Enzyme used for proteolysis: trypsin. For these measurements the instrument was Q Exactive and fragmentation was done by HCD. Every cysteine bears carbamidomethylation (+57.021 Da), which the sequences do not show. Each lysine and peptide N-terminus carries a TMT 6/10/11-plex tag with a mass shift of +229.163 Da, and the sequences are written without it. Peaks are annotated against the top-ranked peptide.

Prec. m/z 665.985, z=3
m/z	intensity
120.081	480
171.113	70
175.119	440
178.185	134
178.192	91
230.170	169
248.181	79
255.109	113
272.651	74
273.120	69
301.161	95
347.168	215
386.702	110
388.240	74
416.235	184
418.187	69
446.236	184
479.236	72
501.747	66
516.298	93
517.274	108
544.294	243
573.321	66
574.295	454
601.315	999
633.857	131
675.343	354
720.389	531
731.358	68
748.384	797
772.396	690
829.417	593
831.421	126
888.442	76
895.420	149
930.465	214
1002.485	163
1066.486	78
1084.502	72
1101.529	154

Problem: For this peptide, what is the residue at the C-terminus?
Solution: Arginine, written R.

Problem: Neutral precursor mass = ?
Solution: Mass (neutral) 1994.933 Da, computed as (m/z − 1.00728) × 3.

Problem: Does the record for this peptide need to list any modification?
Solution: Yes, it has oxidation on M6.

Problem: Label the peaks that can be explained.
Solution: 120.081 (Imm-F), 171.113 (int(AV)), 175.119 (y1+), 230.170 (whole tag), 273.120 (y2-NH3+), 347.168 (y3+), 386.702 (y8++), 388.240 (a2+), 416.235 (b2+), 446.236 (y4+), 516.298 (a3+), 517.274 (y5+), 544.294 (b3+), 573.321 (a4+), 574.295 (y6+), 601.315 (b4+), 675.343 (y7+), 720.389 (a5+), 731.358 (b5-NH3+), 748.384 (b5+), 772.396 (y8+), 829.417 (y9+), 831.421 (b6-CH4SO+), 888.442 (b7-CH4SO+), 895.420 (b6+), 930.465 (y10+), 1002.485 (b8-CH4SO+), 1066.486 (b8+), 1084.502 (y12-NH3+), 1101.529 (y12+)

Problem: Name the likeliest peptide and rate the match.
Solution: GEQGFM[Oxidation]GNTGPTGAVGDR
Certainty: 99%